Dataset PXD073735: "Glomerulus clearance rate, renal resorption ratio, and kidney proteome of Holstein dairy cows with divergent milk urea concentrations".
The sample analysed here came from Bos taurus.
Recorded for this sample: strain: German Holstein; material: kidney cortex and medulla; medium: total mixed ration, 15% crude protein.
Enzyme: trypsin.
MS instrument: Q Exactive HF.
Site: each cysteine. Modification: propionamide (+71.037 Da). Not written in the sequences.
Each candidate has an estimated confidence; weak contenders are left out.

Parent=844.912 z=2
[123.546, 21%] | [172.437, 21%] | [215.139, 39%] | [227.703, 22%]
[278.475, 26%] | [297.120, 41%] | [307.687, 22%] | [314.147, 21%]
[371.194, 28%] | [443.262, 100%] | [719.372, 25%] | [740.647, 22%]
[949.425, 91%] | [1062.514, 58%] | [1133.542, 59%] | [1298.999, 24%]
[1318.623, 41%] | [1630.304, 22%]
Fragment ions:
y4+ 443.262
y6+ +LM[+31.9898] 719.372
y8+ +DD 949.425
y9+ +I 1062.514
y10+ +A 1133.542
y12+ +GQ 1318.623
b3+ +LEQ 371.194
a2+ 215.139
int QGQ 314.147
Rank 1: LEQGQAIDDLM[+31.9898]PAQK (confidence 40%)
Observed mass: 1687.809 Da